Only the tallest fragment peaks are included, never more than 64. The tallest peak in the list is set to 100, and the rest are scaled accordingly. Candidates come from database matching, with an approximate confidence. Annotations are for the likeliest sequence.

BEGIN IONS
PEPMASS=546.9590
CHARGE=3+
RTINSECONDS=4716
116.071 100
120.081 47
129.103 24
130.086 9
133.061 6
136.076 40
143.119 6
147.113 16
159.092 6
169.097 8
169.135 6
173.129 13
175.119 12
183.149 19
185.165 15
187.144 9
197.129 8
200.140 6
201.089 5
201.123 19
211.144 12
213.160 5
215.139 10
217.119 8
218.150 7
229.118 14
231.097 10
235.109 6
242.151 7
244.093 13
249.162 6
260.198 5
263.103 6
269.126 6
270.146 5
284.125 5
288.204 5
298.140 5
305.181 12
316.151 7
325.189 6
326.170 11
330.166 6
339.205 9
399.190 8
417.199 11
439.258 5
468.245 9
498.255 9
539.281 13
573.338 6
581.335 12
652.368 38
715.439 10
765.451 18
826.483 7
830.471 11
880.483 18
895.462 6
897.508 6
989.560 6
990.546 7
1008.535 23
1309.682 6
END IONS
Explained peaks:
116.07	y1
217.12	y2
211.14	b2
581.34	b5
652.37	b6
765.45	b7
880.48	b8
1008.54	b9
1309.68	b12
183.15	a2
298.14	int(SDL-H2O)
316.15	int(SDL)
330.17	int(DLT)
339.21	int(PIQ)
417.20	int(SDLT)
468.25	int(PIQE)
539.28	int(PIQEA)
Leading candidate: IPIQEAIDQVSDLTP (99%)
Precursor error: +2.4 ppm
Bonds covered: 9 of 14
Neutral mass: 1637.855 Da
Order taken from the database: I1-P2, I3-E5, V10-D12

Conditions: This sample is of Maribacter sp. MAR_2009_72 origin. The study asks how particle-associated Maribacter strains degrade laminarin without a canonical polysaccharide utilization locus. Maribacter sp. MAR_2009_72 was grown on limiting casamino acids alone or with added laminarin, glucose or galactose, in triplicate cultures, and whole-cell proteomes were compared. Experimental condition: strain: MAR_2009_72 (DSM 29384); material: cells; medium: HaHa_100V with 0.3 g/L casamino acids; treatment: galactose; dose: 2 g/L; time: harvest at OD600 0.25. Protease used: trypsin. Spectra were recorded on Q Exactive HF using HCD fragmentation.